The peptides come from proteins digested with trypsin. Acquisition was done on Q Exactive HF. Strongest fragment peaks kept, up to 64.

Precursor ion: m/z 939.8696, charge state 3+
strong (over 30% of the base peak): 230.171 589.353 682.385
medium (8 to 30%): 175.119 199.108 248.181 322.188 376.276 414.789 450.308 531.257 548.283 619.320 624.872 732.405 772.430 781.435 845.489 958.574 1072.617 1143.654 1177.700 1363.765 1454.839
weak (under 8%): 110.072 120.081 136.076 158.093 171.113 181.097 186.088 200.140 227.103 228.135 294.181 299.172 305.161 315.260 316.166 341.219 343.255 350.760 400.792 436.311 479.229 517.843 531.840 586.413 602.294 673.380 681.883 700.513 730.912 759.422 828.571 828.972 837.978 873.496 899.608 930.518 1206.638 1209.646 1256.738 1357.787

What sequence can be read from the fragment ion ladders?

Precursor m/z 939.8696, charge 3+, neutral mass 2816.587 Da.

y series from the C-terminal end, starting value H2O + H+ (19.018):
y1 175.119: +156.101 = R
y2 322.188: +147.069 = F
y4 548.283: +226.095 = a mass that would fit E + P
y5 619.320: +71.037 = A
y6 732.405: +113.085 = L/I
y7 845.489: +113.084 = L/I
y8 958.574: +113.085 = L/I
y9 1072.617: +114.043 = N
y10 1143.654: +71.037 = A
y11 1256.738: +113.084 = L/I
y12 1357.787: +101.049 = T
y13 1454.839: +97.052 = P
Remainder from the last y ion to MH+: 1362.76 = an open gap

b series, N-terminal residue first, counted from a proton (1.007):
b1 343.255: +342.248 = L/I with the terminal +229.16
b2 700.513: +357.258 = K(+229.16)
b3 828.571: +128.058 = Q
b4 899.608: +71.037 = A
b6 1177.700: +278.092 = a mass that would fit D + Y, or F + M, or M + M(+15.99)
b(n) 1363.765: +186.065 = a mass that would fit W, or A + D, or E + G

Result: [+229.1629]-LK[+229.1629]QA[278.092 Da][186.065 Da]PTLANLLLA[226.095 Da]FR, incomplete where a mass is shown. Leu and Ile weigh the same, so both are written L.

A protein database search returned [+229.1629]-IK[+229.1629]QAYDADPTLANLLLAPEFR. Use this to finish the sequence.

Gap 278.092 -> YD (278.090)
Gap 186.065 -> AD (186.064)
Gap 226.095 -> PE (226.095)
The whole peptide comes to 2816.584 Da, against 2816.587 measured.

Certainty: 99%
Interpreted peaks: 175.119 = y1; 322.188 = y2; 548.283 = y4; 619.320 = y5; 732.405 = y6; 845.489 = y7; 958.574 = y8; 1072.617 = y9; 1143.654 = y10; 1256.738 = y11; 1357.787 = y12; 1454.839 = y13; 343.255 = b1; 700.513 = b2; 350.760 = b2²⁺; 828.571 = b3; 414.789 = b3²⁺; 899.608 = b4; 450.308 = b4²⁺; 531.840 = b5²⁺; 1177.700 = b6; 589.353 = b6²⁺; 624.872 = b7²⁺; 1363.765 = b8; 682.385 = b8²⁺; 730.912 = b9²⁺; 781.435 = b10²⁺; 837.978 = b11²⁺; 873.496 = b12²⁺; 930.518 = b13²⁺; 158.093 = y1-NH3; 305.161 = y2-NH3; 531.257 = y4-NH3; 602.294 = y5-NH3; 673.380 = b8-H2O²⁺; 772.430 = b10-H2O²⁺; 828.972 = b11-H2O²⁺; 315.260 = a1; 171.113 = int(PT-CO); 181.097 = int(PT-H2O); 186.088 = int(AN); 199.108 = int(PT); 200.140 = int(NL-CO); 227.103 = int(PE); 228.135 = int(NL); 299.172 = int(LAN); 341.219 = int(NLL); 120.081 = imm. F; 136.076 = imm. Y; 230.171 = cleaved tag